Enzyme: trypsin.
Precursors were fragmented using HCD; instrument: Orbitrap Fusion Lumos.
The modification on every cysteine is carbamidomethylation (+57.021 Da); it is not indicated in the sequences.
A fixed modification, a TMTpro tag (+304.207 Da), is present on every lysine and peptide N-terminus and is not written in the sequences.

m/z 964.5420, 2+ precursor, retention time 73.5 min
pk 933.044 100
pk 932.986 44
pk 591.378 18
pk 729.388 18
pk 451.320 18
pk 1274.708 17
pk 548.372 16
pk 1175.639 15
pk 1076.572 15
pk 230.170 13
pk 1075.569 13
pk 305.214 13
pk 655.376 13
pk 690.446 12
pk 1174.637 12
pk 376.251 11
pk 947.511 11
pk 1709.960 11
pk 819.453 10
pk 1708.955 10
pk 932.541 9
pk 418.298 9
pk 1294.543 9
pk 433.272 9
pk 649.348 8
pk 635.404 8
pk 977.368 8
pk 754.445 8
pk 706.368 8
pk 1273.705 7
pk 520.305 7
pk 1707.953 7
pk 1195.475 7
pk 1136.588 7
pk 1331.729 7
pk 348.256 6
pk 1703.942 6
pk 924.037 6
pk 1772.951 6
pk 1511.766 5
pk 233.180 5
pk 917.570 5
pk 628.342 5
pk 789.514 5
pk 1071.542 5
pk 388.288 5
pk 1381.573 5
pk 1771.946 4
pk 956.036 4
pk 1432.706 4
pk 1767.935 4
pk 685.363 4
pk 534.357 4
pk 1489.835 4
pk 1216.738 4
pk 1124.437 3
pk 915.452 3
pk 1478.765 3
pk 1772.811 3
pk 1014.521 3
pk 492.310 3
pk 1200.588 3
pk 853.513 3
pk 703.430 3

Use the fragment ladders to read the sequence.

The precursor ion (m/z 964.5420, charge 2+) has a neutral mass of 1927.069 Da.

For the y series, read from the C-terminus and start from water plus a proton (19.018):
y1 451.320: +432.302 = K(+304.21)
y3 655.376: +204.056 = tentatively G + M(+15.99), order unknown
y4 754.445: +99.069 = V
y5 853.513: +99.068 = V
Difference between MH+ and the last y ion: 1074.56 = an open gap

From the N-terminus, the b series, with one proton (1.007) as its origin:
b1 376.251: +375.244 = A with the terminal +304.21
b2 433.272: +57.021 = G
b3 520.305: +87.033 = S
b4 649.348: +129.043 = E
b5 706.368: +57.020 = G
b6 819.453: +113.085 = L/I
b7 947.511: +128.058 = Q
b8 1075.569: +128.058 = Q
b9 1174.637: +99.068 = V
b10 1273.705: +99.068 = V
Remaining mass between the last b ion and MH+ - H2O: 636.36 = an open gap

Partial sequence: AGSEGLQQVV[gap 204.056]K. Read L as L or I.

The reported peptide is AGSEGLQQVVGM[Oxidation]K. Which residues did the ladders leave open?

The gap of 204.056 is GM[Oxidation], calculated 204.057.
Its calculated mass is 1927.069 Da, and the precursor gives 1927.069.

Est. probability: 0.99
Ion assignments: 591.378: y3-CH4SO, 451.320: y1, 1175.639: b9 13C, 1076.572: b8 13C, 1075.569: b8, 305.214: whole tag, 655.376: y3, 690.446: y4-CH4SO, 1174.637: b9, 376.251: b1, 947.511: b7, 819.453: b6, 932.541: p-CH4SO^2, 433.272: b2, 649.348: b4, 754.445: y4, 706.368: b5, 1273.705: b10, 520.305: b3, 348.256: a1, 917.570: y6-CH4SO, 789.514: y5-CH4SO, 956.036: p-NH3^2, 534.357: y2-CH4SO, 492.310: a3, 853.513: y5
Further peaks fit a co-eluting peptide: QSFTM[Oxidation]VADTPENLR, 2+, precursor 964.99. Ions: 628.342: y5, 729.388: y6, 915.452: b5, 1014.521: b6, 1200.588: b8